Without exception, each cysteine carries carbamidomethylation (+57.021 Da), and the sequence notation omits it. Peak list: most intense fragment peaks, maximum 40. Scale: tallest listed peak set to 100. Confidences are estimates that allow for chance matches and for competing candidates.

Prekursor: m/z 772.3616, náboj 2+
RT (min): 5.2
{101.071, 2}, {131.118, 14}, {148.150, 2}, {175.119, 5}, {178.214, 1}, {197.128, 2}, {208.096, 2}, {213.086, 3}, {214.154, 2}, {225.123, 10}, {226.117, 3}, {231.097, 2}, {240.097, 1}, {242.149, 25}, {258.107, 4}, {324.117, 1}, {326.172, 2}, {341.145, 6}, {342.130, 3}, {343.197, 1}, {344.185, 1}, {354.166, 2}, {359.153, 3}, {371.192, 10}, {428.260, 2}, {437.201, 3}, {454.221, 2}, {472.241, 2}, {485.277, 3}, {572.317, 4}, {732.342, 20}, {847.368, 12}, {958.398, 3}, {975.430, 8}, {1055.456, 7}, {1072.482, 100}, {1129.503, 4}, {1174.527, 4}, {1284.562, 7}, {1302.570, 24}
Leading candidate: LQETPQDCSGGPVR
Probability: 99%
Modified residues: only the fixed ones
Calculated mass: 1542.7097 Da
Peak annotations: Imm-Q at 101.071, y1 at 175.119, int(PV) at 197.128, int(ET-18) at 213.086, a2 at 214.154, b2-17 at 225.123, int(PQ) at 226.117, int(ET) at 231.097, int(QE-18) at 240.097, b2 at 242.149, int(QE) at 258.107, int(PQD) at 341.145, a3 at 343.197, b3-17 at 354.166, int(QET) at 359.153, b3 at 371.192, y4 at 428.260, b4 at 472.241, y5 at 485.277, y6 at 572.317, y7 at 732.342, y8 at 847.368, y9-17 at 958.398, y9 at 975.430, y10-17 at 1055.456, y10 at 1072.482, y12-18 at 1284.562, y12 at 1302.570

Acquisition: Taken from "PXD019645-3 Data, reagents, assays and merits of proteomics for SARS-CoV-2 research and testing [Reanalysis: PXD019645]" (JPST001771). Sample details: material: cells. The peptides come from proteins digested with trypsin. The data come from Orbitrap Fusion Lumos.